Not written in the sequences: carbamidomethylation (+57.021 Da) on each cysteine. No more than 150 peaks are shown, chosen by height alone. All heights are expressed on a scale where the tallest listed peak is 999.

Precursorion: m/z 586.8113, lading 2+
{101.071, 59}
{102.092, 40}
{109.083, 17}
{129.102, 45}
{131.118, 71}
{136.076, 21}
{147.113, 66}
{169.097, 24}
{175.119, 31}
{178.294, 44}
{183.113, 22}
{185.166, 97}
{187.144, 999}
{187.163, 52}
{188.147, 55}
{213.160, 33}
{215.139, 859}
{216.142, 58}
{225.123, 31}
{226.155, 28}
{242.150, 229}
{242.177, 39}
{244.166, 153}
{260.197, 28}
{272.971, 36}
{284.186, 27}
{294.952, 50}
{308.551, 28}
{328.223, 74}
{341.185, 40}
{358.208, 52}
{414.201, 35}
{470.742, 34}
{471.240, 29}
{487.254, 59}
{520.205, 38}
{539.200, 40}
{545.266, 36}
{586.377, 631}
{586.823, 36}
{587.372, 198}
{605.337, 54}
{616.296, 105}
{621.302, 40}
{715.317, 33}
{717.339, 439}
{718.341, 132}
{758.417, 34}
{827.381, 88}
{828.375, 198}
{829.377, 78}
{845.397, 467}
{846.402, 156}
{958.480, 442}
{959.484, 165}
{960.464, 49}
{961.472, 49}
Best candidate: TLIQTEENPK - 0.99
Chemical formula: C50H85N13O19
Theoretical neutral mass: 1171.6085 Da
Precursor mass error: -0.4 ppm
Intensity explained: 73%
Bonds covered: 8 of 9
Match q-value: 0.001
Residues whose order the peaks leave open: T1-L2
Ions assigned: 187.144 is a2 | 215.139 is b2 | 845.397 is y7 | 958.480 is y8 | 717.339 is y6 | 242.150 is int(IQ) | 828.375 is y7-NH3 | 959.484 is y8 iso1 | 846.402 is y7 iso1 | 244.166 is y2 | 718.341 is y6 iso1 | 616.296 is y5 | 827.381 is y7-H2O | 829.377 is y7-NH3 iso1 | 328.223 is b3 | 147.113 is y1 | 487.254 is y4 | 101.071 is immonium Q | 216.142 is b2 iso1 | 188.147 is a2 iso1 | 358.208 is y3 | 129.102 is y1-H2O | 341.185 is y3-NH3 | 414.201 is y7-H2O++ | 470.742 is y8-H2O++ | 471.240 is y8-H2O++ iso1 | 226.155 is y2-H2O

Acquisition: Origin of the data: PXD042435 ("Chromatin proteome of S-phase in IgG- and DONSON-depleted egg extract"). Taxon: Xenopus laevis. Sample conditions: material: egg extract replicating chromatin; fraction: band 03. Digestion enzyme: trypsin. Instrument used: Orbitrap Fusion Lumos.